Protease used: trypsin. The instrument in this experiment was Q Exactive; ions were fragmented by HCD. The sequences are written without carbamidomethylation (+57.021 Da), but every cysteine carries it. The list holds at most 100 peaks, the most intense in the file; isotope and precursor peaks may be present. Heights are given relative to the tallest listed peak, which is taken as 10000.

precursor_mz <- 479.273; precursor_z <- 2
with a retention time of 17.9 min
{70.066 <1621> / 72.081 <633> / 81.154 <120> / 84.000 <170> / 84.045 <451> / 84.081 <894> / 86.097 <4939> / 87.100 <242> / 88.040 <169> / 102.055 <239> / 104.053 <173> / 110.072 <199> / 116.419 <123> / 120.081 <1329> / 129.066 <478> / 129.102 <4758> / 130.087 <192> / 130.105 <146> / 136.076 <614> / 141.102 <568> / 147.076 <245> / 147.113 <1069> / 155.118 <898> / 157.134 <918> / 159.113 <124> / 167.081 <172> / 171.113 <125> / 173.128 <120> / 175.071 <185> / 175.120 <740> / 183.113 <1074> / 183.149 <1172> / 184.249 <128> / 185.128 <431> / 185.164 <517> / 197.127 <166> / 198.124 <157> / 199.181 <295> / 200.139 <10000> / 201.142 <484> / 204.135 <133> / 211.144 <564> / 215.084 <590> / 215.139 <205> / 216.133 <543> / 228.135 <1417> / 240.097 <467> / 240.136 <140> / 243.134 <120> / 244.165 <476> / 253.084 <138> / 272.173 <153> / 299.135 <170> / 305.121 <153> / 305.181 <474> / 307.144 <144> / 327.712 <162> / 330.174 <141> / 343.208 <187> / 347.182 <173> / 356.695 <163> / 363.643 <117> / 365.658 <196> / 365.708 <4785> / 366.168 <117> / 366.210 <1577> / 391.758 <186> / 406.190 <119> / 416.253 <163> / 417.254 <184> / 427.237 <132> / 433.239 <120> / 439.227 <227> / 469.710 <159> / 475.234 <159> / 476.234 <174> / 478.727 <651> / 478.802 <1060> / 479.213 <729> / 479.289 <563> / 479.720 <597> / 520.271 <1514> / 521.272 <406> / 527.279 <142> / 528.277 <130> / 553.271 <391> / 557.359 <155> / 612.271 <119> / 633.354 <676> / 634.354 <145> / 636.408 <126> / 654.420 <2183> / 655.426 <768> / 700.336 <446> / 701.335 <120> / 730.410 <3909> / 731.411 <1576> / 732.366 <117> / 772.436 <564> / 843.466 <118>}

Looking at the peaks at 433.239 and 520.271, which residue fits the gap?
It works out to 87.032, which fits serine (S) (residue mass 87.032).

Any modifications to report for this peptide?
The answer is no.

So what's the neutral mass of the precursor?
Result 956.531 Da; calc: (m/z − 1.00728) × 2.

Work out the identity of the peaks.
mz,ion
147.113,y1+ +K
204.135,y2+ +G
305.181,y3+ +T
433.239,y4+ +Q
520.271,y5+ +S
633.354,y6+ +I
730.410,y7+ +P
365.708,y7++
228.135,b2+ +NI
129.102,y1-H2O+
130.087,y1-NH3+
200.139,a2+
183.149,IP-CO internal
211.144,IP internal
527.279,PISQT internal
70.066,immonium P
84.045,immonium Q-NH3
84.081,immonium K-NH3
86.097,immonium L/I
87.100,immonium L/I M+1
130.105,y1-H2O+ M+1
201.142,a2+ M+1
366.210,y7++ M+1
521.272,y5+ M+1
634.354,y6+ M+1
731.411,y7+ M+1

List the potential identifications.
#1 NIPISQTGK - near certain, 99%